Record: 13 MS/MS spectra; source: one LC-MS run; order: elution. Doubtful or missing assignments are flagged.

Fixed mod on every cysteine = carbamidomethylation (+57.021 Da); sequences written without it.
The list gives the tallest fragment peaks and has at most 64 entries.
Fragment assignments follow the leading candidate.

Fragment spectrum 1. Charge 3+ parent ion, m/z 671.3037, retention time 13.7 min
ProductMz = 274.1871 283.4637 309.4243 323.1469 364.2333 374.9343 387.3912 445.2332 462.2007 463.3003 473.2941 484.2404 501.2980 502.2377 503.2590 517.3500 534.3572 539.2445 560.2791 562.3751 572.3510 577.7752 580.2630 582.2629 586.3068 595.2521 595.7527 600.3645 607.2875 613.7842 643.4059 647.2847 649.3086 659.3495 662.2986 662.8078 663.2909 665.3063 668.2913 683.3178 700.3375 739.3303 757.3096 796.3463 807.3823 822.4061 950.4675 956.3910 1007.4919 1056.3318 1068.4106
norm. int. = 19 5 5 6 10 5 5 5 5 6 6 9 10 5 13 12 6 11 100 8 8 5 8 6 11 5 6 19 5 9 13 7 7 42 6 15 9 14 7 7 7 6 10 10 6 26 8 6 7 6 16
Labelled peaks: none
Shortlist: no peptide assigned
Observed mass: 2010.889 Da

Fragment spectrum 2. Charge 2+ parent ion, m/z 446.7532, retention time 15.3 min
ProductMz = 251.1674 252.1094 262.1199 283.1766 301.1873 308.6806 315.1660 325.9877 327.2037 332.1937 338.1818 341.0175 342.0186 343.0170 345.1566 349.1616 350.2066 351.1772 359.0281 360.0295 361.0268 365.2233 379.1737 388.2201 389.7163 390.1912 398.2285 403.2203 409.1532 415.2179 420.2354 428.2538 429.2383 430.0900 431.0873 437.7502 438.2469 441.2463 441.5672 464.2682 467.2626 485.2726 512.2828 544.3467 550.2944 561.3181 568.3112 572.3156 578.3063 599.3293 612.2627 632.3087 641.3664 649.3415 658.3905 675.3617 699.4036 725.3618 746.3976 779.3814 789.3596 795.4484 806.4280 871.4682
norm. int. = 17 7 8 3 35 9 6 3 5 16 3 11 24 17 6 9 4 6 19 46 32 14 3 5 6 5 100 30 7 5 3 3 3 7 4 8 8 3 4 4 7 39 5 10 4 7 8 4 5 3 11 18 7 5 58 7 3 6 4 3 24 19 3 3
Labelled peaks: none
Shortlist: not identified
Observed mass: 891.492 Da
A peptide near this m/z would explain some peaks: NFM[+15.9949]PSPGK/2 at m/z 447.21, with 262.1199 (b2), 301.1873 (y3), 388.2201 (y4), 409.1532 (b3), 485.2726 (y5), 632.3087 (y6)

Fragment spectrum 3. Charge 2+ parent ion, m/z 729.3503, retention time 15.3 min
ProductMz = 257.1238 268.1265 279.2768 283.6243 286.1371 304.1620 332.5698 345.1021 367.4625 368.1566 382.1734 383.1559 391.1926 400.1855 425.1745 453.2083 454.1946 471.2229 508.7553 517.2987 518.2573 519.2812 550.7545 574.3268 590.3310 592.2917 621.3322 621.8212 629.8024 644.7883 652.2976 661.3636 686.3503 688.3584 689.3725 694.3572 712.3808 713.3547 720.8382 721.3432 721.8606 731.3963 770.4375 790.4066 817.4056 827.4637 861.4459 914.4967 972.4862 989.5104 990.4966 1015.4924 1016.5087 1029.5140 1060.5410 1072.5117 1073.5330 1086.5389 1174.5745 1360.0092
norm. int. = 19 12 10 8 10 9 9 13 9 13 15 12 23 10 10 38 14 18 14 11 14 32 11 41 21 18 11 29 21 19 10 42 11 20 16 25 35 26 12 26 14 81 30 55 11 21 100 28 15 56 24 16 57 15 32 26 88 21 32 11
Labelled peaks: 304.1620 (y2 +ER), 518.2573 (y4 +DV), 688.3584 (y6 +AV), 817.4056 (y7 +E), 1015.4924 (y9 +PT), 1072.5117 (y10 +G), 592.2917 (y11-NH3²⁺), 368.1566 (b4-H2O), 425.1745 (b5-H2O), 720.8382 (prec-NH3²⁺)
Shortlist: {"EGAQGPTEAVDVER": "85%", "another sequence or form": "15%"}
Modifications: none
Precursor error: +4.6 ppm
Matched intensity: 10%
Protein: ATP-dependent metalloprotease, FtsH family (MXAN_2898, Q1D8B4)
Observed mass: 1456.686 Da
Residues the ladder does not order: E1-Q4, P6-T7, A9-V10, D11-V12, E13-R14

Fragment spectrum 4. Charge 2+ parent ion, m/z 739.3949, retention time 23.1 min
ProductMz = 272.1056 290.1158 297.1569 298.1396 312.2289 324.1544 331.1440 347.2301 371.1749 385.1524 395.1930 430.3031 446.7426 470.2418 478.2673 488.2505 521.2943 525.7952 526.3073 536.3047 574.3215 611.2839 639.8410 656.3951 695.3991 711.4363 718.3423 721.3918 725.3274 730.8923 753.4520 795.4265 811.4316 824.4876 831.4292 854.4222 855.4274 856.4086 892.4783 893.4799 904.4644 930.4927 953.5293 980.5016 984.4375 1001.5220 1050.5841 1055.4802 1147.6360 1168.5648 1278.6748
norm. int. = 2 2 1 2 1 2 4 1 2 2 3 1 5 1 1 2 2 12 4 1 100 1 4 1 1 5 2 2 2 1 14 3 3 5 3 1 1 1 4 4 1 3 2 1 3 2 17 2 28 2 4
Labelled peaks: 824.4876 (y6), 1050.5841 (y8 +EP), 525.7952 (y8²⁺), 1147.6360 (y9 +P), 574.3215 (y9²⁺), 331.1440 (b3 +VAC), 324.1544 (int(PEP))
Shortlist: {"VACPEPHRRVTR": "40%", "another sequence or form": "60%"}
Observed mass: 1476.775 Da

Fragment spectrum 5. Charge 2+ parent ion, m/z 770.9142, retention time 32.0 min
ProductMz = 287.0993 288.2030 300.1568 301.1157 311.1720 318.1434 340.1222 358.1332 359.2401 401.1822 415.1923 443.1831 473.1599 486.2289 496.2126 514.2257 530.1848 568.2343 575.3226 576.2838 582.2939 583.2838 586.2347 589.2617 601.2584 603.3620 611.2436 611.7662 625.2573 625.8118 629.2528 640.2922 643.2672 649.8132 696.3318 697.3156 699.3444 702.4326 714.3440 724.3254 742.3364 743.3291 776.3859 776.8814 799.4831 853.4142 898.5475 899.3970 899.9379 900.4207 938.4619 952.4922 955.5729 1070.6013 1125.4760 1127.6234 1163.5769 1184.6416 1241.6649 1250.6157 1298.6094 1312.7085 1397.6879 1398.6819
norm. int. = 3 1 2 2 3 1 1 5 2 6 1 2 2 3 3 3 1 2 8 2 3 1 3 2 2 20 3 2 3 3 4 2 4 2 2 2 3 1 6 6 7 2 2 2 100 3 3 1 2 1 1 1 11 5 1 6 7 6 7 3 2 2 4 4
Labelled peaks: none
Shortlist: unknown
Observed mass: 1539.814 Da
A peptide near this m/z would explain some peaks: VPGGPNVRDDSGVFPGYTVPNVYDPMISK/4 at m/z 770.13, with 311.1720 (b4), 575.3226 (y5), 853.4142 (y7), 1163.5769 (y10), 1250.6157 (b13), 1397.6879 (b14)

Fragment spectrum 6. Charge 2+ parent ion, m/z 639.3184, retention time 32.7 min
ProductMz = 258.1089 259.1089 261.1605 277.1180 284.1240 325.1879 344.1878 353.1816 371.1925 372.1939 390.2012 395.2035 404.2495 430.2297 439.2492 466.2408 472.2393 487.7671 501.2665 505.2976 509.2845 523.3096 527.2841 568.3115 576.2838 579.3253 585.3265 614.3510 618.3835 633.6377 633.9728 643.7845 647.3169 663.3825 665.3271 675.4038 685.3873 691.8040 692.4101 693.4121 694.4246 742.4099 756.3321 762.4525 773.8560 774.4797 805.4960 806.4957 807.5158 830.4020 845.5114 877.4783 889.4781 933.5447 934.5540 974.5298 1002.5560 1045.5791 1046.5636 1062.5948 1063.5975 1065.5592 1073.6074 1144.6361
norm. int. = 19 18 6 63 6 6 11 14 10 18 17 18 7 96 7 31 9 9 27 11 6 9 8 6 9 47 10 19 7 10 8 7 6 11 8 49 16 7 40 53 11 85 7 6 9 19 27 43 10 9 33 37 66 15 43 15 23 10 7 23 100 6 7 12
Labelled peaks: none
Shortlist: no reliable match
Observed mass: 1276.622 Da
A peptide near this m/z would explain some peaks: LVELHAVDPVAVGLTSLGK/3 at m/z 640.04, with 404.2495 (y4), 505.2976 (y5), 618.3835 (y6), 663.3825 (b6), 675.4038 (y7), 762.4525 (b7), 845.5114 (y9), 877.4783 (b8), 974.5298 (b9), 1144.6361 (b11)

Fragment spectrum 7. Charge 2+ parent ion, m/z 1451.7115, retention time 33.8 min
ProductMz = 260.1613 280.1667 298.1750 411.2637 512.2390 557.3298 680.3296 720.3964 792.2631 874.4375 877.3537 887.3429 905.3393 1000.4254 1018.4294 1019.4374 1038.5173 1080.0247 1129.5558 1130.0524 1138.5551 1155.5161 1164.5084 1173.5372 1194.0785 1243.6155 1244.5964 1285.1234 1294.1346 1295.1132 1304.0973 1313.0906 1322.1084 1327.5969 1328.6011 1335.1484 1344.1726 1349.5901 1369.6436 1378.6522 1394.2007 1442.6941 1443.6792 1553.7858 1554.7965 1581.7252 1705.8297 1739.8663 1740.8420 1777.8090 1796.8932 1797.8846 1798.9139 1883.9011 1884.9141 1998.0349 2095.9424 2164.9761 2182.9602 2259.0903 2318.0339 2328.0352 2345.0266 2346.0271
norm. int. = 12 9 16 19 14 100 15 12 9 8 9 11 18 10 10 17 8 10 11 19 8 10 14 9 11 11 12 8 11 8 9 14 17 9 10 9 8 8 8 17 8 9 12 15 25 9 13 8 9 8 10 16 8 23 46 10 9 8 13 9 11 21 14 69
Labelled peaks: none
Shortlist: unknown
Observed mass: 2901.408 Da

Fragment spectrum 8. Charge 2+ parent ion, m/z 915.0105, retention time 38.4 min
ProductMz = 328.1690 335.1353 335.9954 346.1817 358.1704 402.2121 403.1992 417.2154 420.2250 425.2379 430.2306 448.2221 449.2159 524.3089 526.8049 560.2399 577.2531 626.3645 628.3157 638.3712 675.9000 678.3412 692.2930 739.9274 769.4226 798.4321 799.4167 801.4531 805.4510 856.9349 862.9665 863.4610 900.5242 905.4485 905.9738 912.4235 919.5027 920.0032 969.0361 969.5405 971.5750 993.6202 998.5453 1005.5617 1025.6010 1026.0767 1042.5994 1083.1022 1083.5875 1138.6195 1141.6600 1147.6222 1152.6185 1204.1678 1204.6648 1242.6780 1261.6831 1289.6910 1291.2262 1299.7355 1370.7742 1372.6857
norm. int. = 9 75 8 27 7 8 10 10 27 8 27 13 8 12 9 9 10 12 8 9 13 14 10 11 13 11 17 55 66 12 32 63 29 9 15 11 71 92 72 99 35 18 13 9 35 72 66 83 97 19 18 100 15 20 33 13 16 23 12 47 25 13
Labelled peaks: 801.4531 (y7), 900.5242 (y8 +V), 971.5750 (y9 +A), 1042.5994 (y10 +A), 1141.6600 (y11 +V), 1299.7355 (y13 +GT), 1370.7742 (y14 +A), 346.1817 (b3 +LMT), 328.1690 (b3-H2O), 769.4226 (b8-H2O)
Shortlist: {"LMTLAGTVAAVPVEVVMK": "90%"}
Modifications: none
Precursor error: -7.5 ppm
Matched intensity: 18%
Protein: DUF3108 domain-containing protein (MXAN_4656, Q1D3F1)
Observed mass: 1828.006 Da
Residues the ladder does not order: L1-T3, G6-T7, P12-K18

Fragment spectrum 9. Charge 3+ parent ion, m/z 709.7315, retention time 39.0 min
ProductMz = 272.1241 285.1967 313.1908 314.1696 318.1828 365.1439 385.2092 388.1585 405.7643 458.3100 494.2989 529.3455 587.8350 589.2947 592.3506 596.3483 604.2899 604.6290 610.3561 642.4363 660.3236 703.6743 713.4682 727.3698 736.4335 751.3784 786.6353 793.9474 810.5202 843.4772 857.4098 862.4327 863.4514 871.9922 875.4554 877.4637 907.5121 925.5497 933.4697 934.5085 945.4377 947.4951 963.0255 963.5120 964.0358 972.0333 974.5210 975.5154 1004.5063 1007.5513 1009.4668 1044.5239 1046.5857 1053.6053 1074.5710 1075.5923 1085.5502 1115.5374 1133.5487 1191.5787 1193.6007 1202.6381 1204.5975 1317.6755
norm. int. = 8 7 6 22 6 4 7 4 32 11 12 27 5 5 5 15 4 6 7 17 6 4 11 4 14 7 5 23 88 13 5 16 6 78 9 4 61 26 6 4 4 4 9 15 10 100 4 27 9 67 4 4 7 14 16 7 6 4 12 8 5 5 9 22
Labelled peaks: none
Shortlist: unidentified
Observed mass: 2126.173 Da

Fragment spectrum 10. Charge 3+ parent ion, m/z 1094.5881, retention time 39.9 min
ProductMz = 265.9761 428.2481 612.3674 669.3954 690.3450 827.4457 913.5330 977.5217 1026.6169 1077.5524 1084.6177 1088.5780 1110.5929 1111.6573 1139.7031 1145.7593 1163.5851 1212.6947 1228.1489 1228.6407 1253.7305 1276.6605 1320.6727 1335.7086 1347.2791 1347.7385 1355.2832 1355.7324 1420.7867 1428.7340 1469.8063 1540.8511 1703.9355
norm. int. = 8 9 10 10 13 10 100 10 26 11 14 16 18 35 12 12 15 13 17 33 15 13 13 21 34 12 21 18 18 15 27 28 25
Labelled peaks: 690.3450 (y6), 1110.5929 (y10), 1228.1489 (y24²⁺), 1335.7086 (y27²⁺ +GGT), 428.2481 (b4), 612.3674 (b6 +AL), 669.3954 (b7 +G), 827.4457 (b9 +GT), 1347.7385 (y13-H2O), 1088.5780 (prec-H2O³⁺), 1228.6407 (y24²⁺+i)
Shortlist: {"DKLAALGGTPFTLTGLDTSGLAAGLHLPVSEMK": "60%", "another sequence or form": "40%"}
Observed mass: 3280.742 Da
Likely interfering peptide: LIMQYASENLIPVTLELGGK/2 at m/z 1095.10, with 913.5330 (y9), 1026.6169 (y10), 1139.7031 (y11), 1276.6605 (b11), 1469.8063 (y14), 1540.8511 (y15)

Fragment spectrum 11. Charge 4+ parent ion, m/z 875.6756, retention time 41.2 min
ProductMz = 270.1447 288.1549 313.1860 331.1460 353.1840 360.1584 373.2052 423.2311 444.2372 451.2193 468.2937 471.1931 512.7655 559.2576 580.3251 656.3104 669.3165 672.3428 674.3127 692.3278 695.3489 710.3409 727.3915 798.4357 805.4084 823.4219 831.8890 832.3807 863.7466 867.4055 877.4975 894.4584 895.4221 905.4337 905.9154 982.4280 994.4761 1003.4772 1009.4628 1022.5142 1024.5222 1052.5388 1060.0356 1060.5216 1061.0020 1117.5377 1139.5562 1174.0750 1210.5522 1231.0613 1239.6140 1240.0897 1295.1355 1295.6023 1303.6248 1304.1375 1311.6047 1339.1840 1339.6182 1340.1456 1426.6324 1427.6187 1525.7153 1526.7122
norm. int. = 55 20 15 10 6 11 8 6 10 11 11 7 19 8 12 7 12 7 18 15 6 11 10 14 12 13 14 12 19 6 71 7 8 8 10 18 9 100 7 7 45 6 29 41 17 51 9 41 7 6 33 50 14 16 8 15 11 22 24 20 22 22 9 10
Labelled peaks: none
Shortlist: no confident match
Observed mass: 3498.673 Da
A peptide near this m/z would explain some peaks: SSLYSTAIAQMLDIPVFHVNGDDPEACVHIAK/4 at m/z 875.43, with 288.1549 (b3), 451.2193 (b4), 468.2937 (y4), 727.3915 (y6), 823.4219 (b8), 894.4584 (b9), 1022.5142 (b10), 1024.5222 (y9), 1139.5562 (y10), 1311.6047 (y12)

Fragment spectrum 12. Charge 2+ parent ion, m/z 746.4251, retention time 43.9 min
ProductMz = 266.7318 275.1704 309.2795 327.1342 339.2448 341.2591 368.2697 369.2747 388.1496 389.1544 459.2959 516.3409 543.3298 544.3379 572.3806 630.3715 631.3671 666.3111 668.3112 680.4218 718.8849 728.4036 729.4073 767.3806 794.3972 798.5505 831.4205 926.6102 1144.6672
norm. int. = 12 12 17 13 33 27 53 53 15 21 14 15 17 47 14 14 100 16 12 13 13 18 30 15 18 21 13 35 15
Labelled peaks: none
Shortlist: unidentified
Observed mass: 1490.836 Da

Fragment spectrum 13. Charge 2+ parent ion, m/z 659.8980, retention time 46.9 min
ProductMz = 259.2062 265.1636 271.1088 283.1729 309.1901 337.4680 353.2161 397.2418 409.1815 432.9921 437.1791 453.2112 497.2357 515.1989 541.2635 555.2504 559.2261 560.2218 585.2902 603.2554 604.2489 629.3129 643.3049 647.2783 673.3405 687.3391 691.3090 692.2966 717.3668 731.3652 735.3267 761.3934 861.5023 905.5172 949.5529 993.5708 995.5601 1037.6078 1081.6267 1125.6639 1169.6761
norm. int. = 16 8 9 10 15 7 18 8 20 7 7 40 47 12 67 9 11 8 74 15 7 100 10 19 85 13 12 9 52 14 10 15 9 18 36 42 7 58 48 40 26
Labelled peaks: none
Shortlist: no confident match
Observed mass: 1317.781 Da

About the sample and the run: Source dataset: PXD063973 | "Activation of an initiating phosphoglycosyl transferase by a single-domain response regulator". Source organism: Myxococcus xanthus DK 1622. The sample: strain: DK1622 background; material: cells. Proteins were subjected to digestion with trypsin. Setup: Orbitrap Exploris 480, HCD.